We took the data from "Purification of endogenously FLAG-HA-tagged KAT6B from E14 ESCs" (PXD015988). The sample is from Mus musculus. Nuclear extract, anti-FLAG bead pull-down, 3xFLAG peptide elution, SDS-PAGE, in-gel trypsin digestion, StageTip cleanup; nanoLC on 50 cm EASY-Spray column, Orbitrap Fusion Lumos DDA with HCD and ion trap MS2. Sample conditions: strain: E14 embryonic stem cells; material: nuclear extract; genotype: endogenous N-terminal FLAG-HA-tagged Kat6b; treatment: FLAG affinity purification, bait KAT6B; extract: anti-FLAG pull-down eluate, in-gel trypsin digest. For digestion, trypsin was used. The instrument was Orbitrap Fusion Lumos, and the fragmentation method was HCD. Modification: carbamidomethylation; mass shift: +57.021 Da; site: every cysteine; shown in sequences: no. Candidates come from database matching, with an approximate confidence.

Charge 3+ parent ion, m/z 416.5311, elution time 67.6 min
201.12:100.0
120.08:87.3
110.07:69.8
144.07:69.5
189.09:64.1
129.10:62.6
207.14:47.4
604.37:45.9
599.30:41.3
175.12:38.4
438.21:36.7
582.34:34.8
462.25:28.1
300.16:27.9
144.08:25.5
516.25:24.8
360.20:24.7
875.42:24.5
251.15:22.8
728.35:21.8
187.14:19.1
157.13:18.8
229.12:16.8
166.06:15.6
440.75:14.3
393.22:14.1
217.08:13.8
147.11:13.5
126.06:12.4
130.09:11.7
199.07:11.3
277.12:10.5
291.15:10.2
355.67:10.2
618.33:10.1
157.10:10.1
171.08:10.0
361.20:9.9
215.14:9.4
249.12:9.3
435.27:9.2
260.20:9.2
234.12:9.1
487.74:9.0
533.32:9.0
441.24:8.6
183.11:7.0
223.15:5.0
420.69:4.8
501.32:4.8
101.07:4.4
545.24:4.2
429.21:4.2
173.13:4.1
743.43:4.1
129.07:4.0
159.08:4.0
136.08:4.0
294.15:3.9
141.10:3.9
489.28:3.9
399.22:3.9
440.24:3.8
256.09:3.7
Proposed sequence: DTGVFEHTWR (0.99)
Mods: none; Monoisotopic mass: 1246.5731 Da; Share of listed intensity explained: 49%; Bonds covered: 8 of 9; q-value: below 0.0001; Precursor neutral mass: 1246.571 Da; Order not shown by the fragments: D1-T2
Identified fragments:
201.12:100.0 (?)
120.08:87.3 (F immonium)
110.07:69.8 (H immonium)
144.07:69.5 (?)
189.09:64.1 (a2)
129.10:62.6 (GV-CO internal)
207.14:47.4 (?)
604.37:45.9 (?)
599.30:41.3 (y4)
175.12:38.4 (y1)
438.21:36.7 (y6 2+)
582.34:34.8 (?)
462.25:28.1 (y3)
300.16:27.9 (y4 2+)
144.08:25.5 (?)
516.25:24.8 (y8 2+)
360.20:24.7 (?)
875.42:24.5 (y6)
251.15:22.8 (?)
728.35:21.8 (y5)
187.14:19.1 (?)
157.13:18.8 (?)
229.12:16.8 (?)
166.06:15.6 (?)
440.75:14.3 (?)
393.22:14.1 (?)
217.08:13.8 (b2)
147.11:13.5 (?)
126.06:12.4 (?)
130.09:11.7 (?)
199.07:11.3 (b2-H2O)
277.12:10.5 (FE internal)
291.15:10.2 (y4-H2O 2+)
355.67:10.2 (y5-H2O 2+)
618.33:10.1 (?)
157.10:10.1 (GV internal)
171.08:10.0 (?)
361.20:9.9 (y2)
215.14:9.4 (?)
249.12:9.3 (FE-CO internal)
435.27:9.2 (?)
260.20:9.2 (?)
234.12:9.1 (?)
487.74:9.0 (y7 2+)
533.32:9.0 (?)
441.24:8.6 (?)
183.11:7.0 (?)
223.15:5.0 (?)
420.69:4.8 (?)
501.32:4.8 (?)
101.07:4.4 (?)
545.24:4.2 (?)
429.21:4.2 (y6-H2O 2+)
173.13:4.1 (?)
743.43:4.1 (?)
129.07:4.0 (?)
159.08:4.0 (TG internal)
136.08:4.0 (?)
294.15:3.9 (?)
141.10:3.9 (?)
489.28:3.9 (?)
399.22:3.9 (?)
440.24:3.8 (?)
256.09:3.7 (b3-H2O)